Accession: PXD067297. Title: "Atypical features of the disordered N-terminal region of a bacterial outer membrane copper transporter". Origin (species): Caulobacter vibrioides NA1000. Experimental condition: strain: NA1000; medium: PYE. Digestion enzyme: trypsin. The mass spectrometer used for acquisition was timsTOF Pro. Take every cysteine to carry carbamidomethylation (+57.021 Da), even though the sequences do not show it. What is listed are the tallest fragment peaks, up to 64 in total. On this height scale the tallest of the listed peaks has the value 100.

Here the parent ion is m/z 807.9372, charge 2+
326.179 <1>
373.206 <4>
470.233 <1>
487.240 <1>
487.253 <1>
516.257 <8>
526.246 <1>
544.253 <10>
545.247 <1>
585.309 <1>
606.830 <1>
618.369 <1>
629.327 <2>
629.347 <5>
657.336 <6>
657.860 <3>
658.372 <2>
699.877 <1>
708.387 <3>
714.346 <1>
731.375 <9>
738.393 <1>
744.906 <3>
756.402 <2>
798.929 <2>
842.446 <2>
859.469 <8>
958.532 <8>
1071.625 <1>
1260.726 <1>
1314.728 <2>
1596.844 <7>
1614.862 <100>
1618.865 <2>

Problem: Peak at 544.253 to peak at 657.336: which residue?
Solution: Gap of 113.083 observed, consistent with residue mass 113.084 for leucine or isoleucine (L/I).

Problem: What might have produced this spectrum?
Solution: {"AGATGWIVKPFNPEK": "secure"}

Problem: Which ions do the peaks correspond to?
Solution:
373.206,y3
487.253,y4
731.375,y6
859.469,y7
958.532,y8
1071.625,y9
629.347,y10++
1314.728,y11
657.860,y11++
708.387,y12++
544.253,b6
657.336,b7
756.402,b8
470.233,y4-NH3
714.346,y6-NH3
842.446,y7-NH3
699.877,y12-NH3++
526.246,b6-H2O
738.393,b8-H2O
516.257,a6
798.929,p-H2O++
1614.862,p

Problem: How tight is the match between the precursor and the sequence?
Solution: m/z (calc) = 807.9356; error = +2.0 ppm.